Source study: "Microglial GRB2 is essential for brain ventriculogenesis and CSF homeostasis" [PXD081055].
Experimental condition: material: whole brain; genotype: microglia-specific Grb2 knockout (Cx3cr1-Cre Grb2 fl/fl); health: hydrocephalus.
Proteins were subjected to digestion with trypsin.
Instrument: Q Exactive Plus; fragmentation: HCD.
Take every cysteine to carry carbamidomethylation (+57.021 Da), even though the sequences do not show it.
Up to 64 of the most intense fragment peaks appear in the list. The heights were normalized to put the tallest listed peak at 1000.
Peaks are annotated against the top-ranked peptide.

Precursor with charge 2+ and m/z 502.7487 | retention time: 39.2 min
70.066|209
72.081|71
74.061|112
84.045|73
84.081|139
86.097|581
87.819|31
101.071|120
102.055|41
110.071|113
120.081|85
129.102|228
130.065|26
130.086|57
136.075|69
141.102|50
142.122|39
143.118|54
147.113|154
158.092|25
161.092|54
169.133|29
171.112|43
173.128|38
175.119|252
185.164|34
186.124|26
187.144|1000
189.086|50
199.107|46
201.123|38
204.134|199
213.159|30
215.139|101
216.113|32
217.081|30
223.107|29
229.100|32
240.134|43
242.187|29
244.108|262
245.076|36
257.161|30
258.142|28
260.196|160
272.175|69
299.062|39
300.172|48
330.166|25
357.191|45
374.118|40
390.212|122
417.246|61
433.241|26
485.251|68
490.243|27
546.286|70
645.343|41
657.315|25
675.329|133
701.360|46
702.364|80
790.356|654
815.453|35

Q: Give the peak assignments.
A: a2 (187.144) | y6 (790.356) | L/I immonium (86.097) | y1 (175.119) | y5 (675.329) | a1 (74.061) | b2 (215.139) | E-H2O immonium (84.045) | y4 (546.286) | y3 (417.246) | E immonium (102.055) | int DEE (374.118) | int DE (245.076) | int DE-CO (217.081) | y1-NH3 (158.092) | y5-H2O (657.315) | b3 (330.166)

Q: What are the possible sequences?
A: TIDEELER (0.99)

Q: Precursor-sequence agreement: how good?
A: Referenced to the computed m/z of 502.7484, the error is +0.6 ppm.